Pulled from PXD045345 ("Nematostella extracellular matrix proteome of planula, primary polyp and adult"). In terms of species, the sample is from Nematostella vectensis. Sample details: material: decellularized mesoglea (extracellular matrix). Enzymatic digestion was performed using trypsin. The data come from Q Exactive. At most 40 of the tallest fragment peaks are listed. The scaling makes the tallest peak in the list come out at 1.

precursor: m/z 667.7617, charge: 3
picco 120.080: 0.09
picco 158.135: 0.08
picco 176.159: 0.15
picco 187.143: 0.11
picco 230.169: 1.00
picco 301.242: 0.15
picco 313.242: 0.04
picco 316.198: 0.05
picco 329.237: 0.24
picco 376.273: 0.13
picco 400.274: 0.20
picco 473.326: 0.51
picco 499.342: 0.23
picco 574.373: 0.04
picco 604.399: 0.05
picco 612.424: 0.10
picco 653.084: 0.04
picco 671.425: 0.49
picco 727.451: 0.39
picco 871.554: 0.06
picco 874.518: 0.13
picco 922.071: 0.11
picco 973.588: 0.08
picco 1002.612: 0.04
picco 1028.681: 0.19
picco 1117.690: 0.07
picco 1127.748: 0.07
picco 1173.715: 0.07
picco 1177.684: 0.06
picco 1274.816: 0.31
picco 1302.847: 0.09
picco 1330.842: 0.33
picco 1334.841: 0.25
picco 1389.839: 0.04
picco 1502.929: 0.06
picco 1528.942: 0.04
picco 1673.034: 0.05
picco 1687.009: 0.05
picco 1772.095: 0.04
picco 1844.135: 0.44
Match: [+229.1629]-VAVLDFVK[+229.1629]PTPK[+229.1629] (prob. 0.99)
Mods: a TMT 6/10/11-plex tag on the N-terminus, a TMT 6/10/11-plex tag on K8 and a TMT 6/10/11-plex tag on K12 | Elemental formula: C87[13C]12H164N17[15N]3O22 | Calculated monoisotopic mass: 2000.2643 Da | Precursor error: -0.5 ppm | Cleavages seen: 11 of 11 | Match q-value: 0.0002 | Protein's organism: Nematostella vectensis | Precursor neutral mass: 2000.263 Da
Annotated peaks: 120.080 imm. F, 230.169 cleaved tag, 301.242 a1, 329.237 b1, 376.273 y1, 400.274 b2, 473.326 y2, 499.342 b3, 574.373 y3, 604.399 internal FVK[+229.1629], 612.424 b4, 671.425 y4, 727.451 b5, 874.518 b6, 973.588 b7, 1028.681 y5, 1127.748 y6, 1274.816 y7, 1302.847 a8, 1330.842 b8, 1389.839 y8, 1502.929 y9, 1528.942 b10, 1673.034 y11